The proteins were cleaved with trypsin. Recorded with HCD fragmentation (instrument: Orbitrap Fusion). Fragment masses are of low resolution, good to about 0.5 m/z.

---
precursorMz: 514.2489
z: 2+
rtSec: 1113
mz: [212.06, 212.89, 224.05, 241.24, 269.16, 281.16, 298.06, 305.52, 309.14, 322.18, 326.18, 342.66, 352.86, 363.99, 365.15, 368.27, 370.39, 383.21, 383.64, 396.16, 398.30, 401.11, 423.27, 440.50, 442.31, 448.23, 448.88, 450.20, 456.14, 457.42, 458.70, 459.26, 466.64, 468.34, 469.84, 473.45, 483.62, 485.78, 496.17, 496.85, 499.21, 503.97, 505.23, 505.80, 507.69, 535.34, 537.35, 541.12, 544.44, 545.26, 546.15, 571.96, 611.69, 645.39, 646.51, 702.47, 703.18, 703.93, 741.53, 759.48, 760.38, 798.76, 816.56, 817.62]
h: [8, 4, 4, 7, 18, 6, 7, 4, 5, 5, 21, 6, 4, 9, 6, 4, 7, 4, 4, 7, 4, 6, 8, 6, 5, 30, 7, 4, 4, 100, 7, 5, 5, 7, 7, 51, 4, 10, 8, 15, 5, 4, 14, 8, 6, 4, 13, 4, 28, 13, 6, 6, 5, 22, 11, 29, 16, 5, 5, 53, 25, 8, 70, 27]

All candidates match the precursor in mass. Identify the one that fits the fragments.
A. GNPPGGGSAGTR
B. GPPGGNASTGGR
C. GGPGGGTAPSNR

Option C. b and y ions matched in the spectrum: 5 for A, 2 for B and 12 for C.

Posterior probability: 99%
Assigned peaks: 212.06 -> b3 | 241.24 -> a4 | 269.16 -> b4 | 326.18 -> b5 | 383.21 -> b6 | 457.42 -> y10++ | 473.45 -> y4 | 485.78 -> y11++ | 505.23 -> parent-H2O++ | 537.35 -> b8-H2O | 544.44 -> y5 | 545.26 -> y5 isotope | 645.39 -> y6 | 646.51 -> y6 isotope | 702.47 -> y7 | 741.53 -> y8-H2O | 759.48 -> y8 | 760.38 -> y8 isotope | 816.56 -> y9 | 817.62 -> y9 isotope